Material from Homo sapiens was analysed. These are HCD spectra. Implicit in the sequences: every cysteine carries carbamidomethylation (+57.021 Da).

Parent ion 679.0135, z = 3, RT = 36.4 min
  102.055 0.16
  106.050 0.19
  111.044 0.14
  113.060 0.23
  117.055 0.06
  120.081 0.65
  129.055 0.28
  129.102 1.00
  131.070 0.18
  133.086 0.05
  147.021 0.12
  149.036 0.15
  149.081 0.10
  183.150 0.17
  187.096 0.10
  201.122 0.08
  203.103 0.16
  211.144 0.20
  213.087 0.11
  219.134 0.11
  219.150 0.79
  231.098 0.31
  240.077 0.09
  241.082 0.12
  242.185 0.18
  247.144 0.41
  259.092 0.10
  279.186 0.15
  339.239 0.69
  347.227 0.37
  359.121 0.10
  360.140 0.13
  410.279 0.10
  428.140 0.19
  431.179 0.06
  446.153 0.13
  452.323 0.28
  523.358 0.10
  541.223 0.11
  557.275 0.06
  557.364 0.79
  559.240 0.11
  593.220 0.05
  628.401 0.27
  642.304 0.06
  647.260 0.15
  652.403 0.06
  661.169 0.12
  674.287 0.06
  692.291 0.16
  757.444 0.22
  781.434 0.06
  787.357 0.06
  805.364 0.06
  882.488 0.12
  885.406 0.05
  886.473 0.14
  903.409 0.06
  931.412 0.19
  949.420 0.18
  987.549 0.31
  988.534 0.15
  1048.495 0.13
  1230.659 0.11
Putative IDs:
1) VFSN(deam)GADLSGVTEEAPLKLS - 0.99
Modifications: deamidation on N4 | Calculated monoisotopic mass: 2034.0157 Da | Share of listed intensity explained: 67% | Bonds covered: 12 of 19 | Observed mass: 2034.019 Da
Ions assigned: Imm-E = 102.055 | y1 = 106.050 | Imm-F = 120.081 | internal-PL-CO = 183.150 | y2-H2O = 201.122 | internal-TE-CO = 203.103 | internal-PL = 211.144 | internal-TE-H2O = 213.087 | y2 = 219.134 | a2 = 219.150 | internal-TE = 231.098 | internal-EE-H2O = 241.082 | internal-LK = 242.185 | b2 = 247.144 | internal-EE = 259.092 | y5++ = 279.186 | internal-PLK = 339.239 | y3 = 347.227 | internal-N(deam)GAD = 359.121 | internal-TEE = 360.140 | internal-TEEA = 431.179 | internal-PLKL = 452.323 | y5 = 557.364 | b6-H2O = 559.240 | y6 = 628.401 | b7-H2O = 674.287 | b7 = 692.291 | y7 = 757.444 | b8-H2O = 787.357 | b8 = 805.364 | y8 = 886.473 | b10-H2O = 931.412 | b10 = 949.420 | y9 = 987.549 | b11 = 1048.495 | y12 = 1230.659